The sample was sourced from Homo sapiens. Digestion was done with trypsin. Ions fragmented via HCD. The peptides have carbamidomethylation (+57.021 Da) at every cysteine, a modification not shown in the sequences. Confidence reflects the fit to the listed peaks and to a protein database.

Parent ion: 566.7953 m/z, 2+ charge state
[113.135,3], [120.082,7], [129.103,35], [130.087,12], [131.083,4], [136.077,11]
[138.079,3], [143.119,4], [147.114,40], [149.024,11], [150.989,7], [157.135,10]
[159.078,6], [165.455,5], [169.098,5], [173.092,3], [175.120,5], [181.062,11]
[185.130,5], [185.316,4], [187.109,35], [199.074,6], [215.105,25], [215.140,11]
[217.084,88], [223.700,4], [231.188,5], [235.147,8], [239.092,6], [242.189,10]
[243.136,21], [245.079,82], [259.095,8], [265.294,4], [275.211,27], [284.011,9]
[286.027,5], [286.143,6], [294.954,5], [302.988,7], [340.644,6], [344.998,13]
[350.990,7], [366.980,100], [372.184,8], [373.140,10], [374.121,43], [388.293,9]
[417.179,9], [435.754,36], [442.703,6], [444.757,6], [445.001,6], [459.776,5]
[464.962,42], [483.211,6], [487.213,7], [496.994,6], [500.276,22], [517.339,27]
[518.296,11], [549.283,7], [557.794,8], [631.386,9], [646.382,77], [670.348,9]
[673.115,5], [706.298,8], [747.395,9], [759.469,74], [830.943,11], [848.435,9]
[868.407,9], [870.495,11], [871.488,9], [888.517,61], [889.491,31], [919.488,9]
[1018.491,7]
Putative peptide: DEELEEIKK (confidence 55%); else DEQ[Deamidated]IEELKK (confidence 35%)
Another sequence also explains some of the peaks.
Assigned peaks for the first candidate:
129.103,y1-H2O
130.087,y1-NH3
147.114,y1
215.140,int(EL-CO)
217.084,a2
242.189,int(IK)
243.136,int(EL)
245.079,b2
259.095,int(EE)
275.211,y2
374.121,b3
388.293,y3
435.754,y7-H2O^2
444.757,y7^2
487.213,b4
500.276,y8-H2O^2
517.339,y4
557.794,precursor-H2O^2
646.382,y5
759.469,y6
870.495,y7-H2O
871.488,y7-NH3
888.517,y7